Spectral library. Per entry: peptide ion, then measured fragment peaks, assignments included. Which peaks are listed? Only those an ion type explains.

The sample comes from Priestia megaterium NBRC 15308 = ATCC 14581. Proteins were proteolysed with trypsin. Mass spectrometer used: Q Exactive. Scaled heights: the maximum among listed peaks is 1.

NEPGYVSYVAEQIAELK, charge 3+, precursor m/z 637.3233
[
136.076=1.00 imm Y
143.118=0.07 internal VA-CO
147.113=0.38 y1
155.081=0.34 internal PG
171.112=0.07 internal VA
173.091=0.09 internal AE-CO
185.128=0.10 internal IA
201.086=0.37 internal AE
216.097=0.37 a2
223.107=0.13 internal SY-CO
226.082=0.30 b2-H2O
240.097=0.14 internal EQ-H2O
242.186=0.07 y2-H2O
244.093=0.16 b2
251.103=0.06 internal SY
258.107=0.10 internal EQ
260.196=0.37 y2
314.171=0.12 internal IAE
318.144=0.38 internal PGY
329.144=0.11 internal AEQ
371.229=0.35 y3-H2O
417.213=0.15 internal PGYV
442.231=0.11 internal AEQI
460.276=0.31 y4
504.244=0.07 internal PGYVS
561.233=0.05 b5
573.361=0.19 y5
684.392=0.13 y6-NH3
701.414=0.09 y6
830.462=0.20 y7
901.497=0.45 y8
910.390=0.05 b8
1000.571=0.05 y9
]
ID confidence: 99%

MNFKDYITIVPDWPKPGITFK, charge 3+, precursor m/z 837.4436
[
185.092=0.05 internal PD-CO
187.144=0.07 internal IT-CO
197.128=0.05 internal VP
213.087=0.23 internal PD
215.138=0.09 internal IT
226.155=0.22 internal PK
229.064=0.04 b2-NH3
246.091=0.21 b2
251.102=0.04 internal DY-CO
268.165=0.07 internal PGI
276.170=0.10 y2-H2O
279.097=0.08 internal DY
294.182=0.07 y2
369.213=0.04 internal PGIT
393.158=0.06 b3
395.229=0.09 y3
399.166=0.10 internal PDW
412.233=0.04 internal WPK
493.313=0.04 internal PKPGI
516.282=0.07 internal PGITF
594.361=0.05 internal PKPGIT
619.258=0.03 b5-NH3
636.279=0.07 b5
644.373=0.16 y6-H2O
662.386=1.00 y6
790.483=0.09 y7
799.348=0.06 b6
887.535=0.44 y8
912.420=0.04 b7
1013.478=0.12 b8
1073.611=0.37 y9
1267.688=0.04 y11-H2O
1285.695=0.61 y11
]
ID confidence: 99%

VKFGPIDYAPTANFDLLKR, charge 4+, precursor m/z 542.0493
[
120.081=0.29 imm F
127.087=0.03 internal GP-CO
136.076=1.00 imm Y
141.102=0.06 internal AP-CO
145.097=0.11 internal TA-CO
155.081=0.09 internal GP
158.093=0.03 y1-NH3
169.096=0.04 internal AP
171.112=0.25 internal PT-CO
173.092=0.05 internal TA
175.119=0.49 y1
181.097=0.22 internal PT-H2O
199.108=0.09 internal PT
211.143=0.07 b2-NH3
228.170=0.03 b2
251.101=0.22 internal DY-CO
279.098=0.08 internal DY
303.214=0.09 y2
326.171=0.14 internal PID
384.191=0.05 internal PTAN
387.241=0.05 y6-H2O 2+
396.243=0.05 y6 2+
416.298=0.11 y3
430.247=0.03 internal KFGP
453.265=0.08 y7 2+
488.781=0.07 y8 2+
529.381=0.49 y4
539.302=0.11 y9 2+
644.408=0.18 y5
679.348=0.24 b13-NH3 2+
757.423=0.06 b7
791.475=0.17 y6
888.497=0.04 y7-NH3
905.521=0.27 y7
976.560=0.26 y8
1077.608=0.21 y9
1174.652=0.21 y10
]
ID confidence: 98%

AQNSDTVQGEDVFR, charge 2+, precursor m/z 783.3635
[
112.087=0.06 imm R-NH3
120.081=0.12 imm F
158.092=0.13 y1-NH3
175.119=0.38 y1
183.076=0.71 b2-NH3
200.103=0.59 b2
202.082=0.21 internal NS
243.109=0.09 internal QN
286.104=0.09 internal SDT-H2O
297.120=0.10 b3-NH3
304.114=0.07 internal SDT
314.147=0.11 b3
317.110=0.08 internal NSD
322.188=0.29 y2
421.255=0.86 y3
536.284=0.31 y4
722.345=1.00 y6
832.395=0.32 y7-H2O
833.384=0.66 y7-NH3
850.402=0.24 y7
949.486=0.38 y8
1050.522=0.44 y9
1148.512=0.05 y10-NH3
1165.542=0.07 y10
1252.585=0.10 y11
1366.625=0.12 y12
]
ID confidence: 99%

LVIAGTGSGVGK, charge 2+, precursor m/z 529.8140
[
84.081=0.13 imm K-NH3
86.097=1.00 imm L/I
129.102=0.09 y1-H2O
130.086=0.03 y1-NH3
147.113=0.03 y1
157.133=0.09 internal IA-CO
185.129=0.07 internal IA
185.165=0.81 a2
186.122=0.02 y2-H2O
202.082=0.11 internal GSG
204.134=0.06 y2
213.159=0.48 b2
242.150=0.02 internal IAG
284.196=0.01 internal VIA
303.201=0.01 y3
326.243=0.03 b3
360.223=0.02 y4
447.254=0.01 y5
504.276=0.02 y6
605.320=0.01 y7
644.335=0.02 y8-H2O
662.346=0.08 y8
715.368=0.01 y9-H2O
733.382=0.05 y9
846.471=0.02 y10
]
ID confidence: 99%

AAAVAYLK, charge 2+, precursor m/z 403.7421
[
72.081=0.21 imm V
84.081=0.13 imm K-NH3
86.097=0.18 imm L/I
115.087=1.00 a2
129.102=0.18 y1-H2O
130.086=0.12 y1-NH3
136.076=0.17 imm Y
143.081=0.62 b2
143.118=0.15 internal AV-CO
147.113=0.15 y1
171.113=0.06 internal AV
207.113=0.02 internal AY-CO
214.118=0.09 b3
235.108=0.03 internal AY
242.150=0.03 internal AAV
242.185=0.01 y2-H2O
260.196=0.06 y2
313.189=0.01 b4
423.259=0.01 y3
494.295=0.04 y4
]
ID confidence: 99%